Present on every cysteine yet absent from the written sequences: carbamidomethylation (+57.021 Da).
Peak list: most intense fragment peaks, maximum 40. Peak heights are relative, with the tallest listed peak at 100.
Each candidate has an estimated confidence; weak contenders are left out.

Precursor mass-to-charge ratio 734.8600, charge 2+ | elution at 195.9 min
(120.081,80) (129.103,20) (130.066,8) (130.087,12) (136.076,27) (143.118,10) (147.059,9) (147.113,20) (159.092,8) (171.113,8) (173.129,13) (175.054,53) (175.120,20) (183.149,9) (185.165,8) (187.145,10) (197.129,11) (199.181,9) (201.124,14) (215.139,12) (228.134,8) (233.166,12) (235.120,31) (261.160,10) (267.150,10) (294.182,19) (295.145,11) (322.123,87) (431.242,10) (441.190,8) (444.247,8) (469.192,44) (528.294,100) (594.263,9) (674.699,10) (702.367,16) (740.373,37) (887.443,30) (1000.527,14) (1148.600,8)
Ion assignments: 147.11: y1 +K; 294.18: y2 +F; 431.24: y3 +H; 528.29: y4 +P; 740.37: y6 +PD; 887.44: y7 +F; 1000.53: y8 +L; 175.05: b1 +(+43.01)-M; 322.12: b2 +F; 469.19: b3 +F; 129.10: y1-H2O; 130.09: y1-NH3; 147.06: a1; 233.17: int FL-CO; 235.12: int PH; 261.16: int FL; 267.15: int FF-CO; 295.15: int FF; 120.08: Imm-F
Top hit: (+43.01)-MFFLFPDPHFK
Reliability: very strong, 99%
Elemental formula: C74H97N15O15S
Calculated mass: 1467.7009 Da
Explained intensity: 72%
Species: Homo sapiens
Observed mass: 1467.705 Da
Stretches of unproven order: P6-D7

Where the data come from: This one is from Homo sapiens. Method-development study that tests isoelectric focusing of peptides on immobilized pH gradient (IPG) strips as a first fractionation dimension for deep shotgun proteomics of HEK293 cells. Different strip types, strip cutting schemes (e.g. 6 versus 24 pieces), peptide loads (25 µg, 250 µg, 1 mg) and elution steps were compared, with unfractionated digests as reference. For digestion, trypsin was used. Precursors were fragmented using HCD.